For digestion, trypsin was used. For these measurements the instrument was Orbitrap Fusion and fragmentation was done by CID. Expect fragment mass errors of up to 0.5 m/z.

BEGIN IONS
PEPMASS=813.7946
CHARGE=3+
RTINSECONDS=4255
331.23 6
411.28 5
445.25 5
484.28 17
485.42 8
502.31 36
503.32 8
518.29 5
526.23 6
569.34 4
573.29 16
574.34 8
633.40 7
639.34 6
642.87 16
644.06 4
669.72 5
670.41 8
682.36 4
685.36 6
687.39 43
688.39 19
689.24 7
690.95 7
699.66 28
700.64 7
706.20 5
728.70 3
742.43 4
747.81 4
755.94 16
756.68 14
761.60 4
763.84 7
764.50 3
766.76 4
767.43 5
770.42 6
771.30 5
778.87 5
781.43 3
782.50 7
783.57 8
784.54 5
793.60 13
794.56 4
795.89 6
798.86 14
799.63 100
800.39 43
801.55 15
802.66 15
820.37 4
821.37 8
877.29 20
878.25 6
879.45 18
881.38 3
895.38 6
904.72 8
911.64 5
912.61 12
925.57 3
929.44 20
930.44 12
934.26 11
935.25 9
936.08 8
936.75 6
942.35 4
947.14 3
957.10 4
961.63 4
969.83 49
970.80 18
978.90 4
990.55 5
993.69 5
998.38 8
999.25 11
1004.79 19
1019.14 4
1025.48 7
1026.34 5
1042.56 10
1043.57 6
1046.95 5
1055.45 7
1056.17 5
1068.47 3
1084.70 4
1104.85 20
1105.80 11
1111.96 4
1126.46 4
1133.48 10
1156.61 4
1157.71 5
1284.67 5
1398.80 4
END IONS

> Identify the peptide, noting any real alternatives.
GTFVLDPQGKIQIIELNAGNVGR (firm, 99%)

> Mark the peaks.
331.23 [y3], 445.25 [y4], 502.31 [y5], 573.29 [y6], 687.39 [y7], 800.39 [y8], 929.44 [y9], 1042.56 [y10], 961.63 [y18 2+], 518.29 [b5], 1156.61 [b11], 1284.67 [b12], 699.66 [b13 2+], 755.94 [b14 2+], 877.29 [b16 2+], 934.26 [b17 2+], 969.83 [b18 2+], 998.38 [b19 2+], 1104.85 [b21 2+], 1133.48 [b22 2+], 484.28 [y5-H2O], 503.32 [y5 M+1], 574.34 [y6 M+1], 688.39 [y7 M+1], 801.55 [y8 M+1], 930.44 [y9 M+1]

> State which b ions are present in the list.
b5, b11, b12, b13, b14, b16, b17, b18, b19, b21 and b22.

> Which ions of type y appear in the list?
y3, y4, y5, y6, y7, y8, y9, y10 and y18.

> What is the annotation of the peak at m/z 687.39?
At m/z 687.39: y7, corresponding to the last 7 residues (NAGNVGR), charge 1+.